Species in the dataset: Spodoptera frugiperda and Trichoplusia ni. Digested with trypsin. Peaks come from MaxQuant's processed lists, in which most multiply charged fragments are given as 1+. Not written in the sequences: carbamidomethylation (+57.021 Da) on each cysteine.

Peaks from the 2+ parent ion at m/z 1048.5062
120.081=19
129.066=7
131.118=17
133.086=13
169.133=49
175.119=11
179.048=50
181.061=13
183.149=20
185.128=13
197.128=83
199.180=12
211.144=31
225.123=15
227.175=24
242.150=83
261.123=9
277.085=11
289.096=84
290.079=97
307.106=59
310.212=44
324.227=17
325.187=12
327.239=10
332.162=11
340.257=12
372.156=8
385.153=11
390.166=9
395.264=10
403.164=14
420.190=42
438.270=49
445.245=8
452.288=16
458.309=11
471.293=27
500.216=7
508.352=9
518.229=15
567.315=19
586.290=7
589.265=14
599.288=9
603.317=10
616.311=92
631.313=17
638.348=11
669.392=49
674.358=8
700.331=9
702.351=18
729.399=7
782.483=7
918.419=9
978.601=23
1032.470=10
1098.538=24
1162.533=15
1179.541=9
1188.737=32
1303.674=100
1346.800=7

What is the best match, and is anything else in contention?
AGLEM[Oxidation]IASENFTSLPVLQC - 99%

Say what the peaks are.
120.081 imm F | 129.066 b2 | 179.048 y1 | 242.150 b3 | 289.096 y2-H2O | 290.079 y2-NH3 | 307.106 y2 | 310.212 internal-LPV | 332.162 internal-M[Oxidation]IA | 372.156 internal-LEM[Oxidation]-H2O | 390.166 internal-LEM[Oxidation] | 403.164 y3-NH3 | 420.190 y3 | 438.270 internal-PVLQ | 500.216 b5-H2O | 518.229 b5 | 567.315 b6-CH4SO | 599.288 y5-NH3 | 603.317 a6 | 616.311 y5 | 631.313 b6 | 638.348 b7-CH4SO | 674.358 a7 | 702.351 b7 | 729.399 y6 | 918.419 b9 | 1032.470 b10 | 1179.541 b11